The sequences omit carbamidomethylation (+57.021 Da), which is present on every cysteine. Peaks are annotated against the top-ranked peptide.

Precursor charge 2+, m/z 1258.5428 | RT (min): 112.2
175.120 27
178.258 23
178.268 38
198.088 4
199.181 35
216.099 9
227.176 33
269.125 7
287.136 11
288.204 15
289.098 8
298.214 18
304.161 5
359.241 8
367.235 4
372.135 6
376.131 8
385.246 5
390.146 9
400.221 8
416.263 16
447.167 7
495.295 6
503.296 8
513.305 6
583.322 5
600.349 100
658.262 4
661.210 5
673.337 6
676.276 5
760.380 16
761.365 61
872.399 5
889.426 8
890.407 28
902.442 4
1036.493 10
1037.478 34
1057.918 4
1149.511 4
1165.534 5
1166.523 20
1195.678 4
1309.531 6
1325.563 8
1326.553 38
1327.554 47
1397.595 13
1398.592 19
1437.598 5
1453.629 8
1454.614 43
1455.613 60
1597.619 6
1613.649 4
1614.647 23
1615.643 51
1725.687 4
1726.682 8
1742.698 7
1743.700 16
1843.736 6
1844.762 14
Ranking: unassigned
Precursor neutral mass: 2515.071 Da

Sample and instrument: Biological source: Rhizobium etli CFN 42. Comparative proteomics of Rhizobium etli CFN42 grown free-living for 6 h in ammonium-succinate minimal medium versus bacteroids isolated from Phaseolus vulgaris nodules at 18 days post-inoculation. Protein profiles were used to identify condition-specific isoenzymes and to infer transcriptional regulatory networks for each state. Recorded for this sample: strain: CFN42; material: bacteroids from root nodules; setting: symbiosis with Phaseolus vulgaris; time: 18 days post-inoculation. Protease used: trypsin. The fragmentation method was HCD, and the measurements were made on LTQ.